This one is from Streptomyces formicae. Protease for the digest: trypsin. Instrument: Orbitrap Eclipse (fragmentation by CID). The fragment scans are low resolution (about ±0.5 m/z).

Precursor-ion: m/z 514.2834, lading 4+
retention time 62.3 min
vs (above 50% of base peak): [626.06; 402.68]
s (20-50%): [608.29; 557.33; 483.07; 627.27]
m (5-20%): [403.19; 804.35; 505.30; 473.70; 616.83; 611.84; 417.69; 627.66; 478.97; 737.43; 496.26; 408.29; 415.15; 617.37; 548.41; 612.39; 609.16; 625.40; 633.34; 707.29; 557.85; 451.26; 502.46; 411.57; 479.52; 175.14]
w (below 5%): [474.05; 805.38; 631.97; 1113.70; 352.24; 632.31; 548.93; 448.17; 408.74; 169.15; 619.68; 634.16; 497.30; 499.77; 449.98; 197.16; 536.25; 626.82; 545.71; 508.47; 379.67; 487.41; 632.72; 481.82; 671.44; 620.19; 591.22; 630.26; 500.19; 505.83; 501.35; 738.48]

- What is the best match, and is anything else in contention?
  (+304.21)-RLELPLSHPVC(+57.02)TGDR 0.99

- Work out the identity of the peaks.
  626.06 -> b(8)++, 402.68 -> y(7)++, 608.29 -> y(5)+, 557.33 -> b(7)++ or b(2)-NH3+, 483.07 -> b(10)+++, 804.35 -> y(7)+, 616.83 -> b(8)-H2O++, 417.69 -> b(8)+++, 627.66 -> b(14)+++, 609.16 -> y(5)+ M+1, 707.29 -> y(6)+, 175.14 -> y(1)+, 805.38 -> y(7)+ M+1, 1113.70 -> b(7)+, 448.17 -> y(4)+, 591.22 -> y(5)-NH3+

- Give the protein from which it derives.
  2-epi-5-epi-valiolone synthase (KY5_0702, A0A291Q1V0), residues 336 to 350.